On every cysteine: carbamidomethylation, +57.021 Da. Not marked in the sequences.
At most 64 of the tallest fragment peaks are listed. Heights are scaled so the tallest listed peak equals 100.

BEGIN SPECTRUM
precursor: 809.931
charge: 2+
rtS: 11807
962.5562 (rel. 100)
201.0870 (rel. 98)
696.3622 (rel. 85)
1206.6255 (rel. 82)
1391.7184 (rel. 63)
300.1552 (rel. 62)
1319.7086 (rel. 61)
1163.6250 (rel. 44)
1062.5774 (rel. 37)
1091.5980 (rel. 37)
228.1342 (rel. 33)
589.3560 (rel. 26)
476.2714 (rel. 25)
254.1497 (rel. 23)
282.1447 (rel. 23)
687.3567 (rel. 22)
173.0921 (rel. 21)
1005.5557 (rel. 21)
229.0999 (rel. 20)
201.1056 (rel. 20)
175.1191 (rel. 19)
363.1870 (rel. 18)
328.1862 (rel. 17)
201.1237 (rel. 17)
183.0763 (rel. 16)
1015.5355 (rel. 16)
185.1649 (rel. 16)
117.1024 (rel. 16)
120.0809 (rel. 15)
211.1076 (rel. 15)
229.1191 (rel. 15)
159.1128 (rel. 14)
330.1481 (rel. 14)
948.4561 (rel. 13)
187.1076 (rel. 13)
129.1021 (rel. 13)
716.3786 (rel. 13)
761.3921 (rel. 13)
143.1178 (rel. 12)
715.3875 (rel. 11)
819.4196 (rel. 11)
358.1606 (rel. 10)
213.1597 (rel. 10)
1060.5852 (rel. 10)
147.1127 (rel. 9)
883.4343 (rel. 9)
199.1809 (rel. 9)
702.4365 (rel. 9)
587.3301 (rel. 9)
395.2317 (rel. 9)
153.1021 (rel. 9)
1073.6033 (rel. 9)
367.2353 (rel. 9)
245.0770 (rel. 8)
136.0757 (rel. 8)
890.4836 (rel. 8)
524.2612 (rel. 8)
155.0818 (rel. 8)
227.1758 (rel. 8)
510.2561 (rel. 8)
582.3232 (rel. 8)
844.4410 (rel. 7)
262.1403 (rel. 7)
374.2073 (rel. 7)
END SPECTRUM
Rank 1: EAVLDEPYILLTDK
Assignment confidence: 0.99
Formula: C74H119N15O25
Bond coverage: 11 of 13
Neutral mass: 1617.847 Da
Residues the ladder does not order: E1-A2, P7-Y8
Fragment annotation: y8 at 962.5562; b2 at 201.0870; y10 at 1206.6255; b3 at 300.1552; y11 at 1319.7086; y9 at 1091.5980; y5 at 589.3560; y4 at 476.2714; b3-H2O at 282.1447; a2 at 173.0921; y3 at 363.1870; int. VLD at 328.1862; int. LD-CO at 201.1237; b2-H2O at 183.0763; int. VL-CO at 185.1649; int. LD at 229.1191; y1-H2O at 129.1021; int. LDE at 358.1606; int. VL at 213.1597; y1 at 147.1127; int. IL-CO at 199.1809; y6 at 702.4365; b4-H2O at 395.2317; int. DE at 245.0770; imm(Y) at 136.0757; int. IL at 227.1758; b5-H2O at 510.2561; y2 at 262.1403; int. PYI at 374.2073

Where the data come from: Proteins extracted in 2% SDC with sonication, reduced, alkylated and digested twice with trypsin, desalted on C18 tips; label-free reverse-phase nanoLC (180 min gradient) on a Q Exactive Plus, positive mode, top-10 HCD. Conditions of this sample: organism: Synechococcus; treatment: cyanophage infection. Digest: trypsin. The method of fragmentation was HCD.